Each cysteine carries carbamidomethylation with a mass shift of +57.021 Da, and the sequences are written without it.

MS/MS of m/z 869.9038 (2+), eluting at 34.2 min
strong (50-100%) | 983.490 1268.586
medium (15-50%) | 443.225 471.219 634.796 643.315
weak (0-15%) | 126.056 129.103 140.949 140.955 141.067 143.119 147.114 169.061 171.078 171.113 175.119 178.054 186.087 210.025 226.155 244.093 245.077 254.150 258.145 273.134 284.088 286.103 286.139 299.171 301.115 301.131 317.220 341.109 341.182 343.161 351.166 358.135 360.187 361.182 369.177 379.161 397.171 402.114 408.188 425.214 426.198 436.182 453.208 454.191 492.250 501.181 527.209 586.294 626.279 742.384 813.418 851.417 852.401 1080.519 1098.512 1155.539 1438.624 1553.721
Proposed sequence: GQDGLP(+15.99)GDP(+15.99)GAVGPQGER
Confidence: fair, 75%
Ion assignments:
int(GL-CO): 143.119
b2-NH3: 169.061
int(P(+15.99)G): 171.078
int(GL): 171.113
y1: 175.119
b2: 186.087
int(QD): 244.093
int(VGP): 254.150
b3-NH3: 284.088
int(P(+15.99)GD): 286.103
int(DGL): 286.139
b3: 301.115
b4-NH3: 341.109
int(GLP(+15.99)G): 341.182
b4: 358.135
y3: 361.182
a5: 443.225
b5-H2O: 453.208
b5-NH3: 454.191
b5: 471.219
y10 2+: 492.250
int(P(+15.99)GDP(+15.99)GA): 527.209
y5: 586.294
y13 2+: 634.796
y6: 643.315
y7: 742.384
y8: 813.418
y10: 983.490
y11: 1098.512
y12: 1155.539
y13: 1268.586
y16: 1553.721

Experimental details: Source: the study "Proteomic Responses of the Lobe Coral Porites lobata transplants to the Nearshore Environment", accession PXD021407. The sample was prepared from Porites lobata. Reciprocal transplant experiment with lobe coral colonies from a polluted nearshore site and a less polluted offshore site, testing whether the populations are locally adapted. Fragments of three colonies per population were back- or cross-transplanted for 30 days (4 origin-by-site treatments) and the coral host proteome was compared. Recorded for this sample: material: coral fragment; extract: host S9 post-mitochondrial protein fraction, tryptic digest. Digested with trypsin. Instrument = Q Exactive; fragmentation = HCD.